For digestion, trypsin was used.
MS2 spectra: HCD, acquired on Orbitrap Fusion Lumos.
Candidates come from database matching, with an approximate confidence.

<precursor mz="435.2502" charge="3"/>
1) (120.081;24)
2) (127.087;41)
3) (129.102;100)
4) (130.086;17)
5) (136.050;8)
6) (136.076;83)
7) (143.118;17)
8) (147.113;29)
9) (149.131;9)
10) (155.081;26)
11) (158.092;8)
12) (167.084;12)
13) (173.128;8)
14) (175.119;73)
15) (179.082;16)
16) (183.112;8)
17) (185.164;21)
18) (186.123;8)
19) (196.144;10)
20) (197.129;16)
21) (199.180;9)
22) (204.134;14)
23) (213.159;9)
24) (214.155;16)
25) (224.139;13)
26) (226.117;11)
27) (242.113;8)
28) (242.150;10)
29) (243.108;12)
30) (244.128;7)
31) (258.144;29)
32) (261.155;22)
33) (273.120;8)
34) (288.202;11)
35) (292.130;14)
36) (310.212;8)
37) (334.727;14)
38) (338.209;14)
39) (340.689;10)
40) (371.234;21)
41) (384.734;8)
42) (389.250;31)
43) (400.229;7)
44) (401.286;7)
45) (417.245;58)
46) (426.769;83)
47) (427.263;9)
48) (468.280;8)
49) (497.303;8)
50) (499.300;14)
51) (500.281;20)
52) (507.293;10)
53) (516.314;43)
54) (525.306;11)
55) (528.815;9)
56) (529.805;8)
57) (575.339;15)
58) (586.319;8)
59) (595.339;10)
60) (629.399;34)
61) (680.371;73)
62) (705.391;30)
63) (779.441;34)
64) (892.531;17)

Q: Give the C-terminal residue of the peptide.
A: K = lysine.

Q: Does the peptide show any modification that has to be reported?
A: Modifications to report: none.

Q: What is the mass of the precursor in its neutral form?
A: Using (m/z − 1.00728) × 3, the mass is 1302.729 Da.

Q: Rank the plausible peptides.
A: GPSGLLVYQGKGK (confident, 98%)

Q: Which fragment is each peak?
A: a2 = 127.087, y1-H2O = 129.102, y1-NH3 = 130.086, immonium Y = 136.076, y1 = 147.113, b2 = 155.081, y2-H2O = 186.123, y2 = 204.134, b3 = 242.113, int(SGL) = 258.144, y6++ = 340.689, y4 = 389.250, int(PSGLL) = 468.280, y5-NH3 = 500.281, b6-H2O = 507.293, b6 = 525.306, y11++ = 575.339, y6 = 680.371, y7 = 779.441, y8 = 892.531